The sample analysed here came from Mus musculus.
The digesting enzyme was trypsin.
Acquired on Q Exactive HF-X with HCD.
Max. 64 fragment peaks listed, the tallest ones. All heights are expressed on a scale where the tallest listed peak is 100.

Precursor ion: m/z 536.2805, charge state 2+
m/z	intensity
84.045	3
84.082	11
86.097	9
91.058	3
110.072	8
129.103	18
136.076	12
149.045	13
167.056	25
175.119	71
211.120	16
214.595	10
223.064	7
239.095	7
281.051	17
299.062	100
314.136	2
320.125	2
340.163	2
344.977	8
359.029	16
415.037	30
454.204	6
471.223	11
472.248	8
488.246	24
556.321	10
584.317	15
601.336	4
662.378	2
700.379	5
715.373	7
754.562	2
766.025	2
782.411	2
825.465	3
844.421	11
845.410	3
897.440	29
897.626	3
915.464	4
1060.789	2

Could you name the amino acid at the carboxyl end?
R, that is, arginine.

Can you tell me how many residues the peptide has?
9 residues in total.

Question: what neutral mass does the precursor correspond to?
1070.546 Da, from (m/z − 1.00728) × 2.

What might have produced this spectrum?
ARENIPTDR - almost certain

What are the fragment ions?
m/z 84.045: immonium E-18
m/z 86.097: immonium L/I
m/z 175.119: y1
m/z 211.120: b2-17
m/z 314.136: internal-PTD
m/z 340.163: b3-17
m/z 454.204: b4-17
m/z 471.223: b4
m/z 488.246: y4
m/z 556.321: a5
m/z 584.317: b5
m/z 601.336: y5
m/z 715.373: y6
m/z 782.411: b7
m/z 844.421: y7
m/z 897.440: b8

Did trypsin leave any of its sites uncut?
1 in total, after R2.

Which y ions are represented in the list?
y1, y4, y5, y6 and y7.

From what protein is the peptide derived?
Pre-mRNA-processing factor 6 (Prpf6, Q91YR7), residues 456 to 464.